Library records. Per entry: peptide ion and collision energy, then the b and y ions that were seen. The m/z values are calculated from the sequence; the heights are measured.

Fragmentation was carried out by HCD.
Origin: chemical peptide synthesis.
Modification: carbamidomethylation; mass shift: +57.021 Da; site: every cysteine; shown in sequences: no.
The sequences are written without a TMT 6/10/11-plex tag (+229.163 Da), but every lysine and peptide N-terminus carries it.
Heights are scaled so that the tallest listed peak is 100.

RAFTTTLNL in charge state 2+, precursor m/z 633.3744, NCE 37
132.102 14 y(1)
246.145 40 y(2)
353.216 5 b(4)^2
386.271 10 b(1)
403.740 20 b(5)^2
454.264 100 b(6)^2
457.308 3 b(2)
510.806 63 b(7)^2
567.827 81 b(8)^2
604.377 5 b(3)
705.424 4 b(4)
806.472 8 b(5)
907.520 41 b(6)
1020.604 17 b(7)
1134.647 9 b(8)

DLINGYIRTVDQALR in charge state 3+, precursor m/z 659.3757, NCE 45
175.119 100 y(1)
288.203 8 y(2)
345.197 64 b(1)
359.240 8 y(3)
458.281 62 b(2)
487.299 67 y(4)
571.365 41 b(3)
587.843 5 b(8)^2
602.326 10 y(5)
638.367 3 b(9)^2
685.408 22 b(4)
687.901 2 b(10)^2
701.394 12 y(6)
703.381 3 y(12)^2
742.430 49 b(5)
745.414 49 b(11)^2
759.923 3 y(13)^2
802.442 21 y(7)
809.444 9 b(12)^2
816.465 8 y(14)^2
905.493 17 b(6)
1018.577 6 b(7)
1617.880 2 b(12)

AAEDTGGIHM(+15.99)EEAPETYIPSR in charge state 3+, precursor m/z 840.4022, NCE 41
175.119 17 y(1)
301.207 11 b(1)
359.204 30 y(3)
372.244 7 b(2)
472.288 11 y(4)
501.287 8 b(3)
541.277 35 b(9)^2
614.795 3 b(10)^2
616.314 36 b(4)
635.351 10 y(5)
717.362 8 b(5)
736.399 20 y(6)
743.838 7 b(12)^2
774.383 18 b(6)
779.356 8 b(13)^2
831.405 100 b(7)
865.441 3 y(7)
901.923 2 y(16)^2
944.489 61 b(8)
962.494 50 y(8)
1033.531 25 y(9)
1162.574 15 y(10)
1291.616 20 y(11)

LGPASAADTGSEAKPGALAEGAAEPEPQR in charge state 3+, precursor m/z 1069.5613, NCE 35
175.119 27 y(1)
303.178 1 y(2)
343.254 58 b(1)
400.230 69 y(3)
400.276 31 b(2)
497.328 3 b(3)
568.366 17 b(4)
626.326 97 y(5)
655.398 21 b(5)
726.435 17 b(6)
746.873 1 y(15)^2
755.368 9 y(6)
797.472 12 b(7)
826.405 8 y(7)
857.972 59 b(14)^2
897.442 6 y(8)
906.499 2 b(15)^2
912.499 46 b(8)
925.502 8 y(16)^2
935.010 4 b(16)^2
954.464 38 y(9)
961.021 8 y(17)^2
970.528 12 b(17)^2
1013.547 10 b(9)
1025.542 3 y(18)^2
1027.070 8 b(18)^2
1062.589 5 b(19)^2
1069.058 3 y(19)^2
1070.568 92 b(10)
1083.506 14 y(10)
1097.569 3 y(20)^2
1127.110 5 b(20)^2
1148.093 13 y(21)^2
1154.544 21 y(11)
1157.600 7 b(11)
1191.139 5 b(22)^2
1205.606 2 y(22)^2
1226.658 6 b(23)^2
1241.125 2 y(23)^2
1267.628 13 y(12)
1276.643 2 y(24)^2
1286.643 14 b(12)
1291.179 7 b(24)^2
1320.159 2 y(25)^2
1338.665 8 y(13)
1355.678 3 y(26)^2
1357.680 10 b(13)
1395.686 11 y(14)
1404.227 4 b(26)^2
1432.715 5 y(28)^2
1492.739 100 y(15)
1516.782 5 b(28)^2
1714.938 5 b(14)
1849.997 2 y(16)
1921.034 3 y(17)

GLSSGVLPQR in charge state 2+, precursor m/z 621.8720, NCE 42
175.119 100 y(1)
287.192 48 b(1)
303.178 8 y(2)
400.230 41 y(3)
400.276 19 b(2)
487.308 14 b(3)
513.314 9 y(4)
574.340 11 b(4)
612.383 2 y(5)
631.361 76 b(5)
669.404 7 y(6)
730.430 67 b(6)
756.436 7 y(7)
843.514 30 b(7)
956.552 4 y(9)

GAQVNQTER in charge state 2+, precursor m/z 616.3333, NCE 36
175.119 100 y(1)
287.192 11 b(1)
358.229 12 b(2)
486.287 75 b(3)
585.356 66 b(4)
647.311 11 y(5)
699.399 58 b(5)
746.379 10 y(6)
827.457 38 b(6)
874.438 10 y(7)
928.505 11 b(7)
1057.548 47 b(8)

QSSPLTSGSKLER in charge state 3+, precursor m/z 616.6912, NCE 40
175.119 91 y(1)
304.162 6 y(2)
358.229 42 b(1)
387.755 2 y(4)^2
431.271 4 y(5)^2
445.261 28 b(2)
459.782 9 y(6)^2
503.298 10 y(7)^2
532.293 100 b(3)
553.822 10 y(8)^2
610.364 8 y(9)^2
658.890 42 y(10)^2
702.406 26 y(11)^2
716.414 16 b(10)^2
742.430 34 b(5)
745.922 35 y(12)^2
772.956 7 b(11)^2
837.477 39 b(12)^2
843.477 10 b(6)
861.536 4 y(5)
918.557 13 y(6)
930.509 5 b(7)
1005.589 24 y(7)
1074.563 16 b(9)
1106.637 28 y(8)
1219.721 9 y(9)
1316.774 34 y(10)
1403.806 7 y(11)
1490.838 15 y(12)